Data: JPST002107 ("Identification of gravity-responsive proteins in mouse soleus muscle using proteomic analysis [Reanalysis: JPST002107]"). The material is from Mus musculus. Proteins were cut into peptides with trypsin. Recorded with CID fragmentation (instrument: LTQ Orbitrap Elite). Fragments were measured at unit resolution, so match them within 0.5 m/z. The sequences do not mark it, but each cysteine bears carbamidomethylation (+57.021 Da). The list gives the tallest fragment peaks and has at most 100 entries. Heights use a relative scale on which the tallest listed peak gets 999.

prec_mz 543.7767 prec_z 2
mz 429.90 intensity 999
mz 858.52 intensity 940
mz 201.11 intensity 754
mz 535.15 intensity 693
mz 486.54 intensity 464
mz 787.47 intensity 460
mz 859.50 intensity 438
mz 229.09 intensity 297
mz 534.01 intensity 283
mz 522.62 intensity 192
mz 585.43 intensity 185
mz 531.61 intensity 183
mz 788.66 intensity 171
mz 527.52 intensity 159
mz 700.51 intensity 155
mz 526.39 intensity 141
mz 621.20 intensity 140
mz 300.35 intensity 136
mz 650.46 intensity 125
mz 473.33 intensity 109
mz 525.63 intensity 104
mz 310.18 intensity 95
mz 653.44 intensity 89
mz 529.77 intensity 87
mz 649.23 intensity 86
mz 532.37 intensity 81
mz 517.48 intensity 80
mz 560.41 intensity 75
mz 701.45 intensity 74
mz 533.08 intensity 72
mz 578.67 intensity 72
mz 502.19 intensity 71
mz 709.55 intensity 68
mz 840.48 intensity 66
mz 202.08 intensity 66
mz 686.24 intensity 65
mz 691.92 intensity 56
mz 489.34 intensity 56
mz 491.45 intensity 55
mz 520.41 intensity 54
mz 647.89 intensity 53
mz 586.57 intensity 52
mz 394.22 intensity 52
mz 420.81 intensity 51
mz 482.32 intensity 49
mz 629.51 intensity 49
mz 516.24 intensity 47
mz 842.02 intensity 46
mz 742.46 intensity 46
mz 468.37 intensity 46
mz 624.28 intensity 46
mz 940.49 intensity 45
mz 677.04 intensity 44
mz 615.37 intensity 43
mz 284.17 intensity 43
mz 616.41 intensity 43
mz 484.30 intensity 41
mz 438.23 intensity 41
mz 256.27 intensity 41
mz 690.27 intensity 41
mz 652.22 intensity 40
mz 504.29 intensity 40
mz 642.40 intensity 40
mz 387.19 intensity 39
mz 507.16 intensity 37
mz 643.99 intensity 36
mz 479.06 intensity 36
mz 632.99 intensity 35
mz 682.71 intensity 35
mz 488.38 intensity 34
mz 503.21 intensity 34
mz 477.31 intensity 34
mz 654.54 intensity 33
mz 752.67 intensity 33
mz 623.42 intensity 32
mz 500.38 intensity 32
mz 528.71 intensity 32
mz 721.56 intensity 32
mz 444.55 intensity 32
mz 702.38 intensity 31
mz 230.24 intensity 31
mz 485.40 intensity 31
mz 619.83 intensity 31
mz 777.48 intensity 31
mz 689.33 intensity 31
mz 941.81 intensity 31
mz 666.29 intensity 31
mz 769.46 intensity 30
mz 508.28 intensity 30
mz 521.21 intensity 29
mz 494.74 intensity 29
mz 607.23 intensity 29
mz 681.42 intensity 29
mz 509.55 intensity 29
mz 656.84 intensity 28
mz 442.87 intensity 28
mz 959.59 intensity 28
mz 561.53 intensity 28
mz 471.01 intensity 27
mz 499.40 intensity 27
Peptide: DIASDFKYK
Posterior probability: 0.99
Modified residues: none
Formula: C50H75N11O16
Precursor error: -0.4 ppm
Intensity explained: 59%
Cleavages seen: 8 of 8
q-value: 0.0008
Protein match: Nebulin (Neb, A0A571BF58)
Taxon: Mus musculus
Measured neutral mass: 1085.539 Da
Order not fixed by the main ion series: none
Annotated peaks:
429.90  y7++
858.52  y7
201.11  a2
535.15  p-H2O++
486.54  y8++
787.47  y6
859.50  y7 isotope
229.09  b2
585.43  y4
788.66  y6 isotope
700.51  y5
300.35  b3
310.18  y2
649.23  b6
701.45  y5 isotope
502.19  b5
840.48  y7-H2O
586.57  y4 isotope
940.49  b8
484.30  b5-H2O
438.23  y3
387.19  b4
777.48  b7
769.46  y6-H2O